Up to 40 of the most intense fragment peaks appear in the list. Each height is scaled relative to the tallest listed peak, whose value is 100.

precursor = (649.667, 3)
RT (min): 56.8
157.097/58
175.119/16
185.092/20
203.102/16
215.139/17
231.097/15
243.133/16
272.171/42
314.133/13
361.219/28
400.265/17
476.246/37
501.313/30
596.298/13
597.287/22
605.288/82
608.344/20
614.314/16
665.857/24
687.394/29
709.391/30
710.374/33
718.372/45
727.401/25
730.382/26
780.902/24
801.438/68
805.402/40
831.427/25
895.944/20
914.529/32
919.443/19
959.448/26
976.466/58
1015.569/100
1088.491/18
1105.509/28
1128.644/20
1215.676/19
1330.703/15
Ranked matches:
* GVETTEDSITINWTKPR | confident, 99%
PTMs: none | Theoretical neutral mass: 1945.9745 Da | Share of listed intensity explained: 54% | Order taken from the database: G1-V2
Matched peaks: 1015.569 [y8] | 801.438 [y6] | 157.097 [b2] | 272.171 [y2] | 914.529 [y7] | 501.313 [y4] | 687.394 [y5] | 730.382 [y12²⁺] | 831.427 [y14²⁺] | 780.902 [y13²⁺] | 665.857 [y11²⁺] | 895.944 [y15²⁺] | 608.344 [y10²⁺] | 185.092 [internal TT-H2O] | 1128.644 [y9] | 1215.676 [y10] | 215.139 [internal IT] | 400.265 [y3] | 175.119 [y1] | 203.102 [internal TT] | 231.097 [internal ET] | 1330.703 [y11]
Another precursor seems to contribute: QKDELILEGNSLEDVSR, charge 3, m/z 649.00; its peaks: 361.219 [y3] | 476.246 [y4] | 605.288 [y5] | 614.314 [b5] | 718.372 [y6] | 727.401 [b6] | 805.402 [y7] | 919.443 [y8] | 976.466 [y9] | 1105.509 [y10]

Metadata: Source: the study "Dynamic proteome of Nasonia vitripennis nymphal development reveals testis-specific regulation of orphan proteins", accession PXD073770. Biological source: Nasonia vitripennis. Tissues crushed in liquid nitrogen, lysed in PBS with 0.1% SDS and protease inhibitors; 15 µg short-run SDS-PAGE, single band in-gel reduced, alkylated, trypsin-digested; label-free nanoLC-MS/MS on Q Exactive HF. Peptides were generated by digestion with trypsin. Tandem mass spectra were obtained on Q Exactive HF.